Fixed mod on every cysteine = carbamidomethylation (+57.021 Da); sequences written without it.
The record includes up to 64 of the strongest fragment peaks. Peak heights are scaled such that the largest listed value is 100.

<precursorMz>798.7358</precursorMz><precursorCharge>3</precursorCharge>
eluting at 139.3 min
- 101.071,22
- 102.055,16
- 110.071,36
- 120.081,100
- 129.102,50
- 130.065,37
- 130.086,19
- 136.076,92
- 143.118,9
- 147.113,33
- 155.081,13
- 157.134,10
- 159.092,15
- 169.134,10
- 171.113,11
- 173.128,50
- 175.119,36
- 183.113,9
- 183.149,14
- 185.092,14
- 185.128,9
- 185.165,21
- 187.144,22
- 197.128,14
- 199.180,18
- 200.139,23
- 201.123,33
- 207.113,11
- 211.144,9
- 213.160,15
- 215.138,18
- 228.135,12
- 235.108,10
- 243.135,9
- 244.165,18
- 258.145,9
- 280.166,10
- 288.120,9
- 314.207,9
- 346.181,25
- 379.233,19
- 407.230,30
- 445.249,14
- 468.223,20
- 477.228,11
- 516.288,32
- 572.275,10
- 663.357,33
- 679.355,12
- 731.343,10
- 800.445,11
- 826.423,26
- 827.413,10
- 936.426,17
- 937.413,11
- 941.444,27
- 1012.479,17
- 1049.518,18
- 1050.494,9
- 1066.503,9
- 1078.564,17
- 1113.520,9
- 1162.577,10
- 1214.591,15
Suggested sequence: QGTFPHGIDILTTADYFAVGNR isolated at M+1
Confidence: highly likely
Molecular formula: C108H161N29O33 | Share of listed intensity explained: 50% | Protein: Tubulin-specific chaperone D (TBCD, Q9BTW9) | Location: 521-542 | Precursor neutral mass: 2393.186 Da (M+1 peak) | Residues whose order the peaks leave open: Q1-D9, G20-N21
What each peak is: immonium F at 120.081; immonium Y at 136.076; immonium H at 110.071; y1 at 175.119; y6 at 663.357; y5 at 516.288; y8 at 941.444; y7 at 826.423; y3 at 346.181; a1 at 101.071; int. LT-CO at 187.144; b9-H2O++ at 468.223; b10-NH3 at 1049.518; int. LT at 215.138; y9 at 1012.479; b9-NH3 at 936.426; y11 at 1214.591; y4 at 445.249; int. LT-H2O at 197.128; int. AVG at 228.135; int. GI at 171.113; b9++ at 477.228; b11-NH3 at 1162.577; int. GI-CO at 143.118; y10 at 1113.520; int. TAD at 288.120

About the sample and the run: organism=Homo sapiens. Conditions of this sample: strain: primary erythroid progenitor (CFU-E) cells; material: whole cell lysate; clinical group: healthy donor; treatment: unstimulated, growth factor deprived; method: label-free LC-MS/MS, Q Exactive. Proteins were proteolysed with trypsin. MS2 fragmentation method: HCD.